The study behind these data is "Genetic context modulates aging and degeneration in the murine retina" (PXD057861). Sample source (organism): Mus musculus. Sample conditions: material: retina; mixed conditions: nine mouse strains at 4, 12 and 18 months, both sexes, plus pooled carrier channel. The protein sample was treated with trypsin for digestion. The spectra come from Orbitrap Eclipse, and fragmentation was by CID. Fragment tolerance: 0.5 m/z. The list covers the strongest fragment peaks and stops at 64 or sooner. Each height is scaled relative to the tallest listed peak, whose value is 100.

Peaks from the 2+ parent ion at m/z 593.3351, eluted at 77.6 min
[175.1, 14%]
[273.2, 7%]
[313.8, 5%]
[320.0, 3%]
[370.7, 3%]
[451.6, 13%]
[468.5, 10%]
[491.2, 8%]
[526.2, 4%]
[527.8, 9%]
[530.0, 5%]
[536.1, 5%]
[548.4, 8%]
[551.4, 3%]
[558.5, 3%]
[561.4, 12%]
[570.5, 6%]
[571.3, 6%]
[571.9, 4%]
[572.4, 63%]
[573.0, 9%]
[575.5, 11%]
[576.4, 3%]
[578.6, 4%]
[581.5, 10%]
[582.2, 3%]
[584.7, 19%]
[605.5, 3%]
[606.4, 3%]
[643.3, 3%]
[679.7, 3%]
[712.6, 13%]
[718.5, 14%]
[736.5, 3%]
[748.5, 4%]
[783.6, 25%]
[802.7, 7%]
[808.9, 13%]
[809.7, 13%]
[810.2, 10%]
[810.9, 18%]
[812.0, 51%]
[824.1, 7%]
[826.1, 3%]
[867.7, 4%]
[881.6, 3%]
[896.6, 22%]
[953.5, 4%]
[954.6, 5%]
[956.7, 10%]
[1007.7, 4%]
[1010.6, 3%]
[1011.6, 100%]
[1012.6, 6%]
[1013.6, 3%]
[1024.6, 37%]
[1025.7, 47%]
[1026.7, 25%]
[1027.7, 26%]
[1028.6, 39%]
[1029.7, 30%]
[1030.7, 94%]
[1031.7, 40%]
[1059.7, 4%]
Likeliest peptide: (tmtpro)-YLMAIDR (98%)
Elemental formula: C47[13C]7H89N11[15N]2O14S; Mass error: +0.7 ppm; Intensity explained: 26%; Cleavages seen: 6 of 6; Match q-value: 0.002; Order not shown by the fragments: none
Fragment annotation: {"b(6)": 1011.6, "b(4)": 783.6, "b(5)": 896.6, "precursor-H2O++": 584.7, "y(6)": 718.5, "y(1)": 175.1, "b(3)": 712.6, "b(1)": 468.5, "b(2)": 581.5, "y(2)-NH3": 273.2, "b(6) isotope": 1012.6, "y(5)": 605.5}